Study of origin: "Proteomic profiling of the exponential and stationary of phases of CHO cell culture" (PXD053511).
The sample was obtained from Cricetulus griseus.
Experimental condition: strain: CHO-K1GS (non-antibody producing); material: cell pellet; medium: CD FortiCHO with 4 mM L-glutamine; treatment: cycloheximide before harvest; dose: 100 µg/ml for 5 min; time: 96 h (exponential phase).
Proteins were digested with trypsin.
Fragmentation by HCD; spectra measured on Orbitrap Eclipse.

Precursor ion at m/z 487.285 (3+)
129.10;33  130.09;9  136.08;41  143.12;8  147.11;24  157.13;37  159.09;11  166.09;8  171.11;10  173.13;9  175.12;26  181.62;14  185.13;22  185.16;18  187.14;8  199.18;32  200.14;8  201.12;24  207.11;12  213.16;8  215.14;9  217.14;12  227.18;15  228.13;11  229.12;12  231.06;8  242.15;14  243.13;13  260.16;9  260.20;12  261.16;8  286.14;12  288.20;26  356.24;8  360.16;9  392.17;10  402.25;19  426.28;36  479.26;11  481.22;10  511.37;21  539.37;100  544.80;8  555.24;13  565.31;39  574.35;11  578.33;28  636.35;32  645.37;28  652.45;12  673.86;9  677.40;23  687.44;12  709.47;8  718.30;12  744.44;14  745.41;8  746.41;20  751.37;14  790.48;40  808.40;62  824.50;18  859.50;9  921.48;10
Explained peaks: imm. Y at 136.08, y1 at 175.12, int LGD at 286.14, y2 at 288.20, y3 at 402.25, b4 at 426.28, a5 at 511.37, b5 at 539.37, y4 at 565.31, y5 at 636.35, b6 at 652.45, b7 at 709.47, y6 at 751.37, y7 at 808.40, b8 at 824.50, y8 at 921.48
ID: RGVLLLGDAYNLR, 0.99
PTMs: none | Protein: Squalene monooxygenase (Sqle, A0A8C2LVW3) | Observed mass: 1458.833 Da
Further peaks fit a co-eluting peptide: AILVVFANK [z=2] - y1 at 147.11, b2 at 185.13, y2 at 261.16, y4 at 479.26, y5 at 578.33, y6 at 677.40, y7 at 790.48